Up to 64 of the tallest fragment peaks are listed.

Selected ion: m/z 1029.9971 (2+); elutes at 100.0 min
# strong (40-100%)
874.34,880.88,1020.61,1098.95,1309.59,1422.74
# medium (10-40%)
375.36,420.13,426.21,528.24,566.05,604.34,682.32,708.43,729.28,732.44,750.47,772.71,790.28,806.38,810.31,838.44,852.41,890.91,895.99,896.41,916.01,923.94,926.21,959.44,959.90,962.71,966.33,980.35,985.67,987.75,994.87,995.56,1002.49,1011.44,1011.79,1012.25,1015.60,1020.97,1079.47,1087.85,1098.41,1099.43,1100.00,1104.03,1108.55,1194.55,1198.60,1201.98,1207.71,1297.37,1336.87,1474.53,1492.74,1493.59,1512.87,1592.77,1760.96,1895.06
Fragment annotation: 420.13 (y4); 1079.47 (y10); 1194.55 (y11 +D); 1309.59 (y12 +D); 1422.74 (y13 +L); 1592.77 (y15 +GL); 1760.96 (y17 +PA); 880.88 (y17^2); 966.33 (y19^2 +GL); 750.47 (b8); 980.35 (b10 +DD); 732.44 (b8-H2O); 1895.06 (b19-H2O); 1020.61 (p-H2O^2)
ID: QGLPAGLLDDPSWTSTSADK
Probability correct: 0.90
Alternative assignments: -
PTMs: none
Molecular formula: C89H139N23O33
Theoretical neutral mass: 2057.9906 Da
Precursor mass error: -5.3 ppm
Bond coverage: 8 of 19
Protein's organism: Prymnesium parvum
Measured neutral mass: 2057.980 Da
Residues whose order the peaks leave open: G2-L3, P4-A5, G6-L7, P11-T16, S17-K20

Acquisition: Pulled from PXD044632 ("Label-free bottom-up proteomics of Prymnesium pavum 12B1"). The biological source of the sample is Prymnesium parvum. Digest: trypsin. The measurements used Orbitrap Fusion as the mass spectrometer and CID for fragmentation. The fragment scans are low resolution (about ±0.5 m/z).